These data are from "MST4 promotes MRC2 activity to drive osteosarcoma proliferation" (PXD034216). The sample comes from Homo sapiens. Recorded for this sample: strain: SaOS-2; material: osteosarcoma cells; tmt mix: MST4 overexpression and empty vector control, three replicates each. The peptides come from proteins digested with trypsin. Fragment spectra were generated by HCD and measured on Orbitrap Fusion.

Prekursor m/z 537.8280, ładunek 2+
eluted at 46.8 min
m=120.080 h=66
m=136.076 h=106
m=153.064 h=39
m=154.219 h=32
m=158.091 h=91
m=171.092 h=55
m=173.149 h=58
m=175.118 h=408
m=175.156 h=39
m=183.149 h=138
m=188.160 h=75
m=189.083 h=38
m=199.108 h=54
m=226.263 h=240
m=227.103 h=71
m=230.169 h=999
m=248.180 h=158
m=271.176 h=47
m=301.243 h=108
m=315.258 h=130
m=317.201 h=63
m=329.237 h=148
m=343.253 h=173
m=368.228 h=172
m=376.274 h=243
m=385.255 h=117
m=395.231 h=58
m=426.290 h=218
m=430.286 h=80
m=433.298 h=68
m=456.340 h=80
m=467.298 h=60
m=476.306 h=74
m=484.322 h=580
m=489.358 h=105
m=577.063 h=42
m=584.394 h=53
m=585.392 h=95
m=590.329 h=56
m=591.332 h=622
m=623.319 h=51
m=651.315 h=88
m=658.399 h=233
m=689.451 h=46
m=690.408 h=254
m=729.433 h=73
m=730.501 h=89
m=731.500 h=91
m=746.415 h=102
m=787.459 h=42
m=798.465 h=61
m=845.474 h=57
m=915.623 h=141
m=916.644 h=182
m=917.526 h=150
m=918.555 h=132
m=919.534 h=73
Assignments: 175.118 -> y1; 385.255 -> y3; 484.322 -> y4; 746.415 -> y6; 329.237 -> b1; 476.306 -> b2; 591.332 -> b3; 787.459 -> b5; 158.091 -> y1-NH3; 271.176 -> y2-NH3; 368.228 -> y3-NH3; 467.298 -> y4-NH3; 301.243 -> a1; 120.080 -> F immonium; 230.169 -> intact tag
Candidates, best first:
- [TMT6plex]-VFDVPIR - 99%
Molecular formula: C48[13C]4H84N11[15N]O12
Theoretical neutral mass: 1073.6436 Da
Precursor error: -2.0 ppm
Share of listed intensity explained: 46%
Organism: Homo sapiens
Precursor neutral mass: 1073.641 Da
Order not shown by the fragments: none